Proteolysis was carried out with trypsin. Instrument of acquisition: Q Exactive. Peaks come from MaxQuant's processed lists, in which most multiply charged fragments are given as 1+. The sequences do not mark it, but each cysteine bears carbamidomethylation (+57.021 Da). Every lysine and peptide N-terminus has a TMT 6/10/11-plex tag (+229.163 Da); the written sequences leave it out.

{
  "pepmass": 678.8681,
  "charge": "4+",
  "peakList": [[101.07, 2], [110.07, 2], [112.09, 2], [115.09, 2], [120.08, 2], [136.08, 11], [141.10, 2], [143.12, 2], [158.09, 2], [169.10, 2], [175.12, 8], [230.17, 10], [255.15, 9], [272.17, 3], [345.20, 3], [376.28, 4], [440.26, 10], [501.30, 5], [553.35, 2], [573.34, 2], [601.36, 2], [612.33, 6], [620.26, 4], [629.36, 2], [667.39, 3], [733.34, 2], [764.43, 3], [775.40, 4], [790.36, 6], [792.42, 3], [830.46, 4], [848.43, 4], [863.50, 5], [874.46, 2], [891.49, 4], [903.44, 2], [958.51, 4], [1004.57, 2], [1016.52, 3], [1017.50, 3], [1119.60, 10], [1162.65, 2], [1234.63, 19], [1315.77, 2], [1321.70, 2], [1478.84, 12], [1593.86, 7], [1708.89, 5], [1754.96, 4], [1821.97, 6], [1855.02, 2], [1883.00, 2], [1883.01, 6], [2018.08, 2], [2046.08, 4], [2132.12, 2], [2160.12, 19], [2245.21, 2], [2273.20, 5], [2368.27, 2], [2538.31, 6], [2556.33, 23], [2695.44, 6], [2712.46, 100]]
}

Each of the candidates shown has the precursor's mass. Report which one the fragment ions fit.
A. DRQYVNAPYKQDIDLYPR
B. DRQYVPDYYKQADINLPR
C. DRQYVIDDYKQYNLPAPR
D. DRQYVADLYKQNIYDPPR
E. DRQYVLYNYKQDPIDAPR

(C)

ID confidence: 0.99
Interpreted peaks:
- 101.07: imm(Q)
- 112.09: imm(R-NH3)
- 136.08: imm(Y)
- 141.10: int PA-CO
- 158.09: y_1-NH3
- 169.10: int PA
- 175.12: y_1
- 230.17: cleaved tag
- 255.15: y_2-NH3
- 272.17: y_2
- 345.20: b_1
- 440.26: y_4
- 501.30: b_2
- 553.35: y_5
- 601.36: a_3
- 612.33: b_3-NH3
- 629.36: b_3
- 667.39: y_6
- 764.43: a_4
- 775.40: b_4-NH3
- 792.42: b_4
- 830.46: y_7
- 863.50: a_5
- 874.46: b_5-NH3
- 891.49: b_5
- 958.51: y_8
- 1004.57: b_6
- 1119.60: b_7
- 1234.63: b_8
- 1315.77: y_9
- 1478.84: y_10
- 1593.86: y_11
- 1708.89: y_12
- 1754.96: b_10
- 1821.97: y_13
- 1855.02: a_11
- 1883.00: b_11
- 2018.08: a_12
- 2046.08: b_12
- 2132.12: a_13
- 2160.12: b_13
- 2245.21: a_14
- 2273.20: b_14
- 2368.27: y_17
- 2712.46: p